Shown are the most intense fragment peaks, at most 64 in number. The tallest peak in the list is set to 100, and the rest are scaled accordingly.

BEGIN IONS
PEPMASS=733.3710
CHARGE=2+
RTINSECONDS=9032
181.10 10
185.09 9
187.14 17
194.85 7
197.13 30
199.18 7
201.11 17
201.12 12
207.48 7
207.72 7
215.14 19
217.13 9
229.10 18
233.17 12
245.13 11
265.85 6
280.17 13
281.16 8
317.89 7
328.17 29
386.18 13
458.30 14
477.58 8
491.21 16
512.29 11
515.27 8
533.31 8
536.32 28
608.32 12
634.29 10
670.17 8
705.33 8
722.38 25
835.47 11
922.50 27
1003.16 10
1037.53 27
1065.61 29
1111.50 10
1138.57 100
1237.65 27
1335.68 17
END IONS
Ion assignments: {"IT-28 internal": 187.14, "PV internal": 197.13, "a2": 201.11, "VT internal": 201.12, "IT internal": 215.14, "b2": 229.10, "b3": 328.17, "y4": 536.32, "y6": 722.38, "y7": 835.47, "y8": 922.50, "y9": 1037.53, "y10": 1138.57, "y11": 1237.65}
Top hit: MPVTDSIADFITR
Confidence: very high
Runners-up: n/a
PTMs: none
Calculated monoisotopic mass: 1464.7283 Da
Share of listed intensity explained: 57%
Bond coverage: 7 of 12
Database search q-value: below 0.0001
From protein: Small ribosomal subunit protein uS8 (rpsH, P59031)
Measured neutral mass: 1464.727 Da
Order taken from the database: M1-P2, A8-D9, F10-R13

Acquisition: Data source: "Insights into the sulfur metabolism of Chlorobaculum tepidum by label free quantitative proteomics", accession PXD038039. The sample was taken from Chlorobaculum tepidum TLS. Sample details: material: whole cell lysate; time: 40 hours post incubation. Cleavage enzyme: trypsin. Fragmentation by HCD.